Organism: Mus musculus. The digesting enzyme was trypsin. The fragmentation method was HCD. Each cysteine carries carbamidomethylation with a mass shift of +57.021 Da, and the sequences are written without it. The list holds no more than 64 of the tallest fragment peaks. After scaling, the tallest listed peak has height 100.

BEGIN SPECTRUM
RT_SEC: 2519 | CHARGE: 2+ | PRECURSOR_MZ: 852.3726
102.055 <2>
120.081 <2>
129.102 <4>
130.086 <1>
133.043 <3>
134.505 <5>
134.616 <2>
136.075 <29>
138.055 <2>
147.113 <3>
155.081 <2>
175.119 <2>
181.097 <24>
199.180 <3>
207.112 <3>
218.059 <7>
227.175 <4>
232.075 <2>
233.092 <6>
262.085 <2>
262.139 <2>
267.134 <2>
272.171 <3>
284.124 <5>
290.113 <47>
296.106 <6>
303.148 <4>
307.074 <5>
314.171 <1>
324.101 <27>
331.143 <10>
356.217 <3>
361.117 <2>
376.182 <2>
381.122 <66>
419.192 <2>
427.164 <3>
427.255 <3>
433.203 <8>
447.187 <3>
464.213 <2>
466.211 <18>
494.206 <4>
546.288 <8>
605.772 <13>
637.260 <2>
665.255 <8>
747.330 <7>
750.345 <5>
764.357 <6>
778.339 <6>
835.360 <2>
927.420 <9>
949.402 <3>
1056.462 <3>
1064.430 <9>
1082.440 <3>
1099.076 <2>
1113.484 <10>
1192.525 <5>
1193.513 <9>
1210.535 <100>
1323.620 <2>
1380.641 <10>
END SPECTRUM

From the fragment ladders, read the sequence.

The precursor ion at m/z 852.3726 carries charge 2+, so its neutral mass is 1702.731 Da.

y-ion series, C-terminus onward, starting at 19.018 (water plus a proton):
y1 147.113: +128.095 = K
y2 262.139: +115.026 = D
y3 376.182: +114.043 = N
y4 433.203: +57.021 = G
y5 546.288: +113.085 = L/I
y? 764.357: +218.069 = a gap that could be A + M(+15.99), or M + S
y? 927.420: +163.063 = Y
y? 1056.462: +129.042 = E
y? 1113.484: +57.022 = G
y? 1210.535: +97.051 = P
y? 1323.620: +113.085 = L/I
y? 1380.641: +57.021 = G
Gap from the last y ion to MH+: 323.10 = a gap that could be C(+57.02) + Y

b-ion series, N-terminus onward, starting at 1.007 (a proton):
b2 324.101: +323.094 = a gap that could be C(+57.02) + Y
b3 381.122: +57.021 = G
b4 494.206: +113.084 = L/I

The steps fix <gap 323.094>GLPGEY<gap 218.069>LGNDK, where a mass stands for residues that they leave open. L = Leu or Ile.

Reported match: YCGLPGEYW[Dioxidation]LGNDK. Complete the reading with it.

The gap of 323.094 is YC[Carbamidomethyl], calculated 323.094.
The gap of 218.069 is W[Dioxidation], calculated 218.069.
Calculated mass 1702.730 Da; observed 1702.731 Da.

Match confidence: highly likely, 90%
Fragment annotation: 1210.535 y10 | 381.122 b3 | 136.075 imm Y | 324.101 b2 | 466.211 a4 | 605.772 y10^2+ | 331.143 int(CGL) | 1113.484 y9 | 1380.641 y12 | 927.420 y7 | 1193.513 y10-17 | 433.203 y4 | 546.288 y5 | 665.255 int(PGEYW[Dioxidation]) | 218.059 int(CG) | 747.330 y6-17 | 764.357 y6 | 778.339 int(PGEYW[Dioxidation]L) | 296.106 a2 | 1192.525 y10-18 | 284.124 int(PGE) | 494.206 b4 | 129.102 y1-18 | 447.187 int(PGEY) | 147.113 y1 | 1056.462 y8 | 133.043 imm C(cam) | 1323.620 y11 | 102.055 imm E | 464.213 y7^2+ | 376.182 y3 | 155.081 int(PG) | 262.139 y2 | 130.086 y1-17